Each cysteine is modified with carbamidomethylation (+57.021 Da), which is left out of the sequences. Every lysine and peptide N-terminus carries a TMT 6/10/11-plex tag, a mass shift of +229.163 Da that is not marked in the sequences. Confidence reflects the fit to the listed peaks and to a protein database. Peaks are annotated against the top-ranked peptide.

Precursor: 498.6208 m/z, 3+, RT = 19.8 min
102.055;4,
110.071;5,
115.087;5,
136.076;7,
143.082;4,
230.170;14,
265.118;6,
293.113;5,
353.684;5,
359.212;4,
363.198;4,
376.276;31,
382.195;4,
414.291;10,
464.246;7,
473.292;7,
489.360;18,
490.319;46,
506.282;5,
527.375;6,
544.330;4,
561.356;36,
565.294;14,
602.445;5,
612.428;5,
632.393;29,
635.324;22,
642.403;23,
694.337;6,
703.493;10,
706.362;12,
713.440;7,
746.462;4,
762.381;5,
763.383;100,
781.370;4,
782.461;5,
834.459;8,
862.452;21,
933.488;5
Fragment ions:
  102.055 immonium E
  115.087 int(AA-CO)
  143.082 int(AA)
  230.170 whole tag
  359.212 b(1)
  376.276 y(1)
  473.292 y(2)-NH3
  490.319 y(2)
  506.282 b(2)
  544.330 y(3)-NH3
  561.356 y(3)
  632.393 y(4)
  635.324 b(3)
  706.362 b(4)
  763.383 b(5)
  834.459 a(6)
  862.452 b(6)
  933.488 b(7)
Peptide call: EFEAGVAANK - 90%
Modifications: only the fixed ones
Monoisotopic mass: 1492.8291 Da
Precursor mass error: +7.6 ppm
Share of listed intensity explained: 68%
Bonds covered: 9 of 9
Source protein: Cilia- and flagella-associated protein 53 (CFAP53, Q96M91)
Order taken from the database: none
Further peaks fit a co-eluting peptide: ALLDASETTSTR, 3+, precursor 498.61. Ions: y(3) 363.198, b(2) 414.291, y(4) 464.246, b(3) 527.375, y(5) 565.294, b(4) 642.403, y(6) 694.337, b(5) 713.440, y(7) 781.370

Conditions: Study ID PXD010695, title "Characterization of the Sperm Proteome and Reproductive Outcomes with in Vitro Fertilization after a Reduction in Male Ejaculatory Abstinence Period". The sample derives from Homo sapiens. Sample conditions: material: sperm from semen; clinical group: normal. Digested with trypsin. MS2 spectra: HCD, acquired on Orbitrap Fusion.